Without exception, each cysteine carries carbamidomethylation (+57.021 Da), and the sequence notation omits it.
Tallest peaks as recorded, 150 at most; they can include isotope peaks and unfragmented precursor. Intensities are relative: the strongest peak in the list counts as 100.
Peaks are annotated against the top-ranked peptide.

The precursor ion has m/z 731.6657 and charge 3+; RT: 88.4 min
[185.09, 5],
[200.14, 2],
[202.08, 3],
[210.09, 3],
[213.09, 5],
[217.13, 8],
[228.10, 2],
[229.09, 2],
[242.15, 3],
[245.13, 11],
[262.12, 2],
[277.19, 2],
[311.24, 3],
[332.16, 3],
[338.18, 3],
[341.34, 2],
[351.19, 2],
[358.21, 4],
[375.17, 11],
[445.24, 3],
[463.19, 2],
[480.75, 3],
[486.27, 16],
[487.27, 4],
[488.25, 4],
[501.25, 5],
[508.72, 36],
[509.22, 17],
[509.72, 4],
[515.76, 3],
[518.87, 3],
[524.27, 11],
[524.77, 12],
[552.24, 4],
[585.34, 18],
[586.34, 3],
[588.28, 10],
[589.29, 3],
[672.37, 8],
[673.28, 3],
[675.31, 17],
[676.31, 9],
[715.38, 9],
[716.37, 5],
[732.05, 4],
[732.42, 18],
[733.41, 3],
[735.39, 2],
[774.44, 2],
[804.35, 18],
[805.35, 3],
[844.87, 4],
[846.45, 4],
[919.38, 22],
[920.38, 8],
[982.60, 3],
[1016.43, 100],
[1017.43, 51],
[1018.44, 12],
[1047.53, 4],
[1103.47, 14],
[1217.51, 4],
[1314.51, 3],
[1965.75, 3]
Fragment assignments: 338.18 [y2 +YR], 501.25 [y3 +Y], 588.28 [y4 +S], 675.31 [y5 +S], 804.35 [y6 +E], 919.38 [y7 +D], 1016.43 [y8 +P], 508.72 [y8²⁺], 1103.47 [y9 +S], 552.24 [y9²⁺], 1217.51 [y10 +N], 228.10 [b2 +[Carbamyl]-SP], 375.17 [b3 +F], 488.25 [b4 +L], 715.38 [b6 +QV], 1314.51 [y11-NH3], 844.87 [y14-NH3²⁺], 210.09 [b2-H2O], 185.09 [SP internal], 202.08 [NS internal], 213.09 [PD internal], 217.13 [PF-CO internal], 229.09 [NN internal], 242.15 [LQ internal], 245.13 [PF internal], 262.12 [FN internal], 358.21 [PFL internal], 463.19 [FNNS internal], 486.27 [PFLQ internal], 585.34 [PFLQV internal], 487.27 [PFLQ internal isotope], 509.22 [y8²⁺ isotope], 509.72 [y8²⁺ 2nd isotope], 586.34 [PFLQV internal isotope], 676.31 [y5 isotope], 805.35 [y6 isotope], 920.38 [y7 isotope], 1017.43 [y8 isotope], 1018.44 [y8 2nd isotope]
Assignment: [Carbamyl]-SPFLQVFNNSPDESSYYR
Estimated confidence: 0.99
Elemental formula: C98H137N25O33 | Protein: Protein transport protein Sec23B (SEC23B, Q15437) | Protein's organism: Homo sapiens | Observed mass: 2191.975 Da | Order not fixed by the main ion series: S1-P2, Q5-V6, F7-N8, Y17-R18

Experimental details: Species of origin: Homo sapiens. Cleavage enzyme: trypsin. MS/MS fragmentation: HCD.